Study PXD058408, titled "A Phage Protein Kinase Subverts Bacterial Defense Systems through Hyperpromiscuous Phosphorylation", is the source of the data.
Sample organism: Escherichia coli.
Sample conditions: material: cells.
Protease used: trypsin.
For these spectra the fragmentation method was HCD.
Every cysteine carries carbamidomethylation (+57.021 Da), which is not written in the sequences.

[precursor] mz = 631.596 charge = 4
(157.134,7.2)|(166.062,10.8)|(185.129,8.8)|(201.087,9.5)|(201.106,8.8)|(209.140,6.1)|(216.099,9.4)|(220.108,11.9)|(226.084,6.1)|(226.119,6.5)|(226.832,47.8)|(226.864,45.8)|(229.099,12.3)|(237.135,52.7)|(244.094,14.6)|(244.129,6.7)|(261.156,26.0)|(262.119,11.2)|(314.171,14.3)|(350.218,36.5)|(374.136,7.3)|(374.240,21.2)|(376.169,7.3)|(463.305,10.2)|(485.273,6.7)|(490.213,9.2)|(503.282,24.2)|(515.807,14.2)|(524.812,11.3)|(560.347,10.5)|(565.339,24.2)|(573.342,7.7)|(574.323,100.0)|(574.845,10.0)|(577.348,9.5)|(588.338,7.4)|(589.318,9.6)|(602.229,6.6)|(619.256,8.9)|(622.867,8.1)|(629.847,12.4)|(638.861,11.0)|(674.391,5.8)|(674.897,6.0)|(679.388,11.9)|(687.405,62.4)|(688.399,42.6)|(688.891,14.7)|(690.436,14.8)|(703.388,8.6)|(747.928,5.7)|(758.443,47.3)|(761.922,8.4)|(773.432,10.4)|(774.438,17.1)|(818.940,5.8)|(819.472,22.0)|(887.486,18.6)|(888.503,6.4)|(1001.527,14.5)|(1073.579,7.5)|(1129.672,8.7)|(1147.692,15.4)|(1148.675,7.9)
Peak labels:
ion	m/z
y5	574.323
y6	687.405
b2	237.135
y7	758.443
b12++	688.399
b3	350.218
y2	261.156
y4	503.282
b10-H2O++	565.339
b7	819.472
y3	374.240
y8	887.486
b10	1147.692
b6	690.436
internal-NE	244.094
y9	1001.527
internal-EAL	314.171
b9-H2O++	515.807
internal-PM	229.099
b12-H2O++	679.388
b9++	524.812
internal-FN	262.119
b4	463.305
b15+++	589.318
internal-EA	201.087
b5	577.348
internal-NE-CO	216.099
internal-PMFN	490.213
internal-PMFNE	619.256
internal-AL	185.129
internal-PM-CO	201.106
b10-H2O	1129.672
b13++	761.922
b11++	622.867
internal-PMF	376.169
internal-AL-CO	157.134
y2-NH3	244.129
y4-H2O	485.273
internal-NE-H2O	226.084
a2	209.140
b14++	818.940
First choice: VHIINLEKTVPMFNEALAELNK [very high]
Modifications: none | Molecular formula: C114H187N29O33S | Theoretical neutral mass: 2522.3567 Da | Explained intensity: 73% | Cleavages seen: 18 of 21 | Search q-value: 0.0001 | Species: Escherichia coli | Order not shown by the fragments: V1-H2, K8-T9, N21-K22